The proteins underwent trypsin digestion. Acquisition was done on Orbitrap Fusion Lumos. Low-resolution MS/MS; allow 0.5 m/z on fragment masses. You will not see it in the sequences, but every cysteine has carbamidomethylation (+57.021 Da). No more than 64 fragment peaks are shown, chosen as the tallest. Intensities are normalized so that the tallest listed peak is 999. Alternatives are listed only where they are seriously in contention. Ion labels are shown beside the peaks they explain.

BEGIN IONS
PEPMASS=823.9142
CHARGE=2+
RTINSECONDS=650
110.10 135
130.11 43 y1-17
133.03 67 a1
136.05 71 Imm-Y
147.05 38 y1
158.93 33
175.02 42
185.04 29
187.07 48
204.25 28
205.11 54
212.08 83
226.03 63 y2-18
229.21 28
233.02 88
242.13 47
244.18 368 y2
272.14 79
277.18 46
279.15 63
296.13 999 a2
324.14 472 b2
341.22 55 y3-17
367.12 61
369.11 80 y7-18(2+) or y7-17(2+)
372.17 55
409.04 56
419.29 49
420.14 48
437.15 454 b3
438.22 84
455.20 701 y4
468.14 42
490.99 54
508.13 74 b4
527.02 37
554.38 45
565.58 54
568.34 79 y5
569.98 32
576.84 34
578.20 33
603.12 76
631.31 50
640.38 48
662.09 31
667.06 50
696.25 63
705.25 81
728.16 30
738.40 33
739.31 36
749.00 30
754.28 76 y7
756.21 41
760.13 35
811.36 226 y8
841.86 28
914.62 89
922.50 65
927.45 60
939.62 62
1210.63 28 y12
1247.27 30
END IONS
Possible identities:
1. CYLASLQGGELPNPK, probability 99%
PTMs: only the fixed ones; Monoisotopic mass: 1645.8134 Da; Intensity explained: 62%; Backbone bonds with an ion: 9 of 14; Neutral mass: 1645.814 Da